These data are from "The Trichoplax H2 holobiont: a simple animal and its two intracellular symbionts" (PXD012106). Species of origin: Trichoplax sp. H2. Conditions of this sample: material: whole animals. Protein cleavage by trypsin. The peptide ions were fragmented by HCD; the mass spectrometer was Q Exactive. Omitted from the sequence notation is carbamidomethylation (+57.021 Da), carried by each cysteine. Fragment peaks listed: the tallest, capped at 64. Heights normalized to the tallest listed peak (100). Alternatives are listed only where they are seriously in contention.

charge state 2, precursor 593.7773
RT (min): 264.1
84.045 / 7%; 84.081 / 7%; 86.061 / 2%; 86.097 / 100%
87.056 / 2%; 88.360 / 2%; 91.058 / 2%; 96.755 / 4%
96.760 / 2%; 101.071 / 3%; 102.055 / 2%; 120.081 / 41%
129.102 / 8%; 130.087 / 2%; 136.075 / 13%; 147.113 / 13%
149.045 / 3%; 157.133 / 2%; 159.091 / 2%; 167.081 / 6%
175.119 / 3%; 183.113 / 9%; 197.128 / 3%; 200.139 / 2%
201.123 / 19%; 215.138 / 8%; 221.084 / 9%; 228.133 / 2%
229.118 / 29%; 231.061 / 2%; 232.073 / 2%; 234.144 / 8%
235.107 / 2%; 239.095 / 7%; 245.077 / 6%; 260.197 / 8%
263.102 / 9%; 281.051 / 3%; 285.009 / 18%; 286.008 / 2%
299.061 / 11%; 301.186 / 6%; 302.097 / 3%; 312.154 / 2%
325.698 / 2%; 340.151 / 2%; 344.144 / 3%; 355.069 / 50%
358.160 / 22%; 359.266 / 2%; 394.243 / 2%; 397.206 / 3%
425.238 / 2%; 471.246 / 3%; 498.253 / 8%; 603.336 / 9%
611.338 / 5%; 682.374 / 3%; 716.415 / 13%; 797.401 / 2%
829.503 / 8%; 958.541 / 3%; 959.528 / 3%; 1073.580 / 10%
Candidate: [Gln->pyro-Glu]-QMFDAITYSK (0.99)
Modifications: cyclisation to pyroglutamate on the N-terminus
Theoretical neutral mass: 1185.5376 Da
Precursor error: +2.1 ppm
Explained intensity: 41%
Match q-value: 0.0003
Source protein: Aminopeptidase (TRIADDRAFT_36517, B3S7T8)
Position in protein: 387-396
Order not shown by the fragments: Q1-F3
Peak identities: L/I immonium at 86.097, F immonium at 120.081, y1 at 147.113, Y immonium at 136.075, y2 at 234.144, y4 at 498.253, y1-H2O at 129.102, a1 at 84.045, K-NH3 immonium at 84.081, y5 at 611.338, y3 at 397.206, y6 at 682.374, Q immonium at 101.071, y7 at 797.401, y1-NH3 at 130.087
Probably co-isolated: IDELLDEVLK (2+), giving b2 at 229.118, y2 at 260.197, b3 at 358.160, y3 at 359.266, b4 at 471.246, y5 at 603.336, y6 at 716.415, y7 at 829.503, y8 at 958.541